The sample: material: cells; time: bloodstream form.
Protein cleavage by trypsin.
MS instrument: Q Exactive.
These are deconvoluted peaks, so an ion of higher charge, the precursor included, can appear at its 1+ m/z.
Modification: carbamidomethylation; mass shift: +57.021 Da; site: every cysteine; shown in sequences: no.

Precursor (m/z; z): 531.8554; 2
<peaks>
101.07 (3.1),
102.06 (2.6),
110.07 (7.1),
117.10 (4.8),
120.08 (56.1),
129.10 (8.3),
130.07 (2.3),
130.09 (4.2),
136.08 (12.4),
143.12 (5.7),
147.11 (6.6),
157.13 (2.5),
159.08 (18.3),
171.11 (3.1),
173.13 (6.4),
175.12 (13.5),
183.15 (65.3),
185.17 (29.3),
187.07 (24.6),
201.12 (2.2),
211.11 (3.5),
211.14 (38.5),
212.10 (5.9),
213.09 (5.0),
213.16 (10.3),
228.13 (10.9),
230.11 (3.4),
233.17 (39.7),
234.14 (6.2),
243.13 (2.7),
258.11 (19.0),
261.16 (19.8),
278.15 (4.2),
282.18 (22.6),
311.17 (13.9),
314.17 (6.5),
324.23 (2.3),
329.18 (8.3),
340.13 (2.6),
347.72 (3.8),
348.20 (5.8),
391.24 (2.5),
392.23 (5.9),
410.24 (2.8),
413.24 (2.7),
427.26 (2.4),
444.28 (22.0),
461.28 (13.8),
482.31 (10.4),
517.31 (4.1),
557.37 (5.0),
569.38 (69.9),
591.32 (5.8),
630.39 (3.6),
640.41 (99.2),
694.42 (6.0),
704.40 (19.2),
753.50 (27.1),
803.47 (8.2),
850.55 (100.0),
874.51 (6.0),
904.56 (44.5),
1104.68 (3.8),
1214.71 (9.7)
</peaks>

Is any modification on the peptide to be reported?
No modification to report.

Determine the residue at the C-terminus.
Arginine, symbol R.

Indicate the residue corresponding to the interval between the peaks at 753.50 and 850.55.
They sit 97.05 apart, and that matches proline (P) (residue mass 97.05).

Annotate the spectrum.
| m/z | ion |
|---|---|
| 175.12 | y1 +R |
| 569.38 | y5 |
| 640.41 | y6 +A |
| 753.50 | y7 +I |
| 850.55 | y8 +P |
| 213.16 | b2 +VL |
| 185.17 | a2 |
| 282.18 | int. PIA |
| 324.23 | int. LPI |

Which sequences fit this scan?
VLPIAPLLAR
Estimated confidence: almost certain, 99%
Other contenders: n/a